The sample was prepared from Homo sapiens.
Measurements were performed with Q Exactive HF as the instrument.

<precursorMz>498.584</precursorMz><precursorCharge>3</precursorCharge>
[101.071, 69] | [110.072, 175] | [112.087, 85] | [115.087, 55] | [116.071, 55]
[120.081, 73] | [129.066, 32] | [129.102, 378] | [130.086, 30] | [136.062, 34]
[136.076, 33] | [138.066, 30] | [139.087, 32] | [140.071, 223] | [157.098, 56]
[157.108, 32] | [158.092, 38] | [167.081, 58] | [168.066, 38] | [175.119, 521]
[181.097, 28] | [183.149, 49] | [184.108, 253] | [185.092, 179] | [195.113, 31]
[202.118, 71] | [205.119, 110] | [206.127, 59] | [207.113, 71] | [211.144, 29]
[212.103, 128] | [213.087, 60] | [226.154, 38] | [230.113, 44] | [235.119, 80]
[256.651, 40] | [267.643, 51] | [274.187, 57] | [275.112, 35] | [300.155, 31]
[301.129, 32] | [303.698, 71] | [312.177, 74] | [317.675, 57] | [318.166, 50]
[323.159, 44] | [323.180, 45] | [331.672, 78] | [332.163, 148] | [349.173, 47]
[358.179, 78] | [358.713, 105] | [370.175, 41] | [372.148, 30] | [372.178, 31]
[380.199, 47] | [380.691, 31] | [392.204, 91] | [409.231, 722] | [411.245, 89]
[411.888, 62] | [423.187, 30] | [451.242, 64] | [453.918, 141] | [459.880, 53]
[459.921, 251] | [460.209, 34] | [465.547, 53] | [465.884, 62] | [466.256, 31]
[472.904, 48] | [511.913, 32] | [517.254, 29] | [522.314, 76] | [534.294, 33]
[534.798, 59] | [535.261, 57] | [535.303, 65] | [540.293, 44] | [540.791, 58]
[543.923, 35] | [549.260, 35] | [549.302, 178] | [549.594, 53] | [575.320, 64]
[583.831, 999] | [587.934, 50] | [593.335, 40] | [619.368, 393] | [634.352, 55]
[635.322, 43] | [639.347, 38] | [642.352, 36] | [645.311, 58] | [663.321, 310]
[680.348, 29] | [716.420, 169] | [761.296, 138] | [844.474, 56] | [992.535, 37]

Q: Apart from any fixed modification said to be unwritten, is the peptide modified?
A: Yes: phosphorylation on S4.

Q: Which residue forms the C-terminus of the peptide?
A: R, arginine.

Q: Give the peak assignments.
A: 175.119 is y(1) +R | 312.177 is y(2) +H | 409.231 is y(3) +P | 205.119 is y(3)++ | 522.314 is y(4) +L | 619.368 is y(5) +P | 716.420 is y(6) +P | 358.713 is y(6)++ | 844.474 is y(7) +Q | 230.113 is b(2) +QT | 157.108 is y(1)-H2O | 158.092 is y(1)-NH3 | 392.204 is y(3)-NH3 | 535.303 is y(9)-H3PO4++ | 583.831 is y(10)-H3PO4++ | 634.352 is y(11)-H3PO4++ | 212.103 is b(2)-H2O | 213.087 is b(2)-NH3 | 680.348 is b(6)-H3PO4 | 761.296 is b(6)-NH3 | 101.071 is a(1) | 202.118 is a(2) | 183.149 is PL-CO internal | 195.113 is PP internal | 211.144 is PL internal | 235.119 is PH internal | 110.072 is imm H | 112.087 is imm R-NH3

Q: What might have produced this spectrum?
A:
- QTPS(+79.97)RQPPLPHR: 0.99

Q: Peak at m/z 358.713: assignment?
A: The signal at m/z 358.713 is annotated y(6)++: the last 6 residues (PPLPHR), charge 2+.

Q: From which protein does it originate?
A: KH domain-containing, RNA-binding, signal transduction-associated protein 1 (KHDRBS1, Q07666), residues 32 to 43.

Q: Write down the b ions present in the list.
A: b2.

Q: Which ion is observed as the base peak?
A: The peak at m/z 583.831 is assigned to y(10)-H3PO4++, which represents the last 10 residues (PSRQPPLPHR), charge 2+ after loss of phosphoric acid.